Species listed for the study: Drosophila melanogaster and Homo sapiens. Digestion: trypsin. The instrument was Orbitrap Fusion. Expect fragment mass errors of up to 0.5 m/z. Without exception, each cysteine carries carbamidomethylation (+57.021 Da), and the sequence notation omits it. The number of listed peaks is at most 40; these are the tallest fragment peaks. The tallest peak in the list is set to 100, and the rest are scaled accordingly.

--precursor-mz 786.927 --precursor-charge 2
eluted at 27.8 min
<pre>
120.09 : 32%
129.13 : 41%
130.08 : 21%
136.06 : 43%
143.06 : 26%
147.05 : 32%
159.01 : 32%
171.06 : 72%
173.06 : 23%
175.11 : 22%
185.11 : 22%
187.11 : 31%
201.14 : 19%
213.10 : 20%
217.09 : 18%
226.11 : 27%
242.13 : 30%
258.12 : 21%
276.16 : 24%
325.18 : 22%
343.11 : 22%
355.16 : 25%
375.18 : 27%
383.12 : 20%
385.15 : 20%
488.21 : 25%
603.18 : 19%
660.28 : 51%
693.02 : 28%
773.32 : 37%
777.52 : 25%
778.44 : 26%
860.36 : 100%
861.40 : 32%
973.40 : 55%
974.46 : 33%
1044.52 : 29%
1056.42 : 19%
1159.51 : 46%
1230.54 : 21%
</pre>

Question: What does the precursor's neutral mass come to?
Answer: M = (m/z − 1.00728) × 2 = 1571.839 Da.

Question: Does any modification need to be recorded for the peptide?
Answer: Nope.

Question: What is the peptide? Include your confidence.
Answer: VAATADALSLGDLVEK
Chance of being right: 0.99

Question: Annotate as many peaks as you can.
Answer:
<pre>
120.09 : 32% unknown
129.13 : 41% y1-H2O
130.08 : 21% unknown
136.06 : 43% unknown
143.06 : 26% a2
147.05 : 32% y1
159.01 : 32% unknown
171.06 : 72% b2
173.06 : 23% unknown
175.11 : 22% unknown
185.11 : 22% unknown
187.11 : 31% unknown
201.14 : 19% unknown
213.10 : 20% unknown
217.09 : 18% unknown
226.11 : 27% unknown
242.13 : 30% b3
258.12 : 21% y2-H2O
276.16 : 24% y2
325.18 : 22% b4-H2O
343.11 : 22% b4
355.16 : 25% unknown
375.18 : 27% y3
383.12 : 20% unknown
385.15 : 20% unknown
488.21 : 25% y4
603.18 : 19% y5
660.28 : 51% y6
693.02 : 28% y14-H2O++
773.32 : 37% y7
777.52 : 25% unknown
778.44 : 26% unknown
860.36 : 100% y8
861.40 : 32% y8 isotope
973.40 : 55% y9
974.46 : 33% y9 isotope
1044.52 : 29% y10
1056.42 : 19% unknown
1159.51 : 46% y11
1230.54 : 21% y12
</pre>

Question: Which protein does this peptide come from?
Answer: Replication factor C subunit 1 (Gnf1, P35600, Drosophila melanogaster), residues 735 to 750.